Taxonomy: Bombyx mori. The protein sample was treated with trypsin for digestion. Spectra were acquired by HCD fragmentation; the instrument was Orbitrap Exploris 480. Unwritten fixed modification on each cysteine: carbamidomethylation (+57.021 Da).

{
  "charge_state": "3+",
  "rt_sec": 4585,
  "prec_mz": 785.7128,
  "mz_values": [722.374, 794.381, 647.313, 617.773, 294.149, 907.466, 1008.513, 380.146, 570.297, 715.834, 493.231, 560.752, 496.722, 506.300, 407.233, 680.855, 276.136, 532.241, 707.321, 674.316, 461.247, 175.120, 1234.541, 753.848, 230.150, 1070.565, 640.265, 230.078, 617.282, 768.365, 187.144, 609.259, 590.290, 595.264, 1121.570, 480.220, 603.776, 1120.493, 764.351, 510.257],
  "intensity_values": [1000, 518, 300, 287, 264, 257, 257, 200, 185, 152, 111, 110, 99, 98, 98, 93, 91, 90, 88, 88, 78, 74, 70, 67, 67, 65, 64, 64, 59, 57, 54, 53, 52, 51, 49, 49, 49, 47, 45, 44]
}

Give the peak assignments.
y1 = 175.120; b2 = 230.078; y5 = 461.247; b4 = 480.220; b9++ = 496.722; b10++ = 532.241; b11++ = 560.752; y6 = 590.290; b12-NH3++ = 609.259; b5 = 617.282; b12++ = 617.773; y7 = 647.313; b13++ = 674.316; b14-H2O++ = 715.834; b6 = 764.351; y8 = 794.381; y9 = 907.466; y10 = 1008.513; b11 = 1120.493; b12 = 1234.541

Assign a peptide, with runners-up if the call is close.
DNIHHFGGNAGNLTIFGESAGAR - 99%

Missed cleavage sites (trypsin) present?
None present.

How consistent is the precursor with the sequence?
The calculated m/z comes out at 785.7123, for an error of +0.6 ppm.